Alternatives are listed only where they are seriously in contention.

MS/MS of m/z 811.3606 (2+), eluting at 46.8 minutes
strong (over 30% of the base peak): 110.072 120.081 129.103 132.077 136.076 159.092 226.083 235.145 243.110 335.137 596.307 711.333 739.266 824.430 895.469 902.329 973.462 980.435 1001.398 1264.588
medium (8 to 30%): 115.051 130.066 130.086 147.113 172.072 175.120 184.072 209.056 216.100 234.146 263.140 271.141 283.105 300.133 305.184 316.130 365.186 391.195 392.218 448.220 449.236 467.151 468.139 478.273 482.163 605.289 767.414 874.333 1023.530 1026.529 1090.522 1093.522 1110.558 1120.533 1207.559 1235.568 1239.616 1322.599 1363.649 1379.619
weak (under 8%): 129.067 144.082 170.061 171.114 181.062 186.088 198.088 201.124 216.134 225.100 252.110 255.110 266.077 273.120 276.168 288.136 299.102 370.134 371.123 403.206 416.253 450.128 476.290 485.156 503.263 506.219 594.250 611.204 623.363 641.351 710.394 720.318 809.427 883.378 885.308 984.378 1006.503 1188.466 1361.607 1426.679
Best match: NQGSDFYVDFGSASK 99%
Chemical formula: C71H100N18O26
Theoretical neutral mass: 1620.7056 Da
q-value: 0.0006
Residues whose order the peaks leave open: N1-Q2, Y7-V8
Fragment assignments:
147.113	y1
234.146	y2
305.184	y3
392.218	y4
449.236	y5
596.307	y6
711.333	y7
973.462	y9
1120.533	y10
1235.568	y11
1322.599	y12
1379.619	y13
243.110	b2
300.133	b3
129.103	y1-18
130.086	y1-17
216.134	y2-18
1361.607	y13-18
225.100	b2-18
226.083	b2-17
283.105	b3-17
370.134	b4-17
198.088	int GSA-18
216.100	int GSA
255.110	int QGS-18
273.120	int QGS
120.081	imm. F
136.076	imm. Y

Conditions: Enzymatic digestion was performed using trypsin. Fragmentation method: HCD.